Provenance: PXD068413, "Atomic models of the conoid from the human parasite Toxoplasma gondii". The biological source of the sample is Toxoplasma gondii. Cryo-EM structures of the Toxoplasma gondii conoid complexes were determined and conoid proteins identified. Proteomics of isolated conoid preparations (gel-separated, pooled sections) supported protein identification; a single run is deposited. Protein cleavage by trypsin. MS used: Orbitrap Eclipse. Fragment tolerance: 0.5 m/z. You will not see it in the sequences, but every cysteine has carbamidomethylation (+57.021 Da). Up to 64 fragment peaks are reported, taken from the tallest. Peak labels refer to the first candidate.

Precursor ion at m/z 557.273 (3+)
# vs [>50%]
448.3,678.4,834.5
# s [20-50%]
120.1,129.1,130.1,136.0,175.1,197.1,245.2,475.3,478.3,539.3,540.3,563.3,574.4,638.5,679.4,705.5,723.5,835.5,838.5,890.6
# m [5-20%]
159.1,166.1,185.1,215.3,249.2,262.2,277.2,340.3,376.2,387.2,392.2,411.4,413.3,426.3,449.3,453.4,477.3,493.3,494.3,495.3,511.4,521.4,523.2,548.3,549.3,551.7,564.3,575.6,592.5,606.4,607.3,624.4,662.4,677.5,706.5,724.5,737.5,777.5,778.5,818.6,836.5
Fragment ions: [(175.1, "y1"), (262.2, "y2"), (448.3, "y3"), (563.3, "y4"), (678.4, "y5"), (777.5, "y6"), (834.5, "y7"), (574.4, "y10^2"), (376.2, "b3"), (624.4, "b5"), (723.5, "b6"), (245.2, "y2-17"), (606.4, "b5-18"), (551.7, "p-18^3"), (120.1, "F immonium"), (159.1, "W immonium"), (449.3, "y3+i"), (564.3, "y4+i"), (679.4, "y5+i"), (724.5, "b6+i"), (835.5, "y7+i")]
Match: MPFFTVLGVDDWSR
Probability: 0.99
PTMs: none; Bond coverage: 11 of 13; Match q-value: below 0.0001; Order taken from the database: M1-F3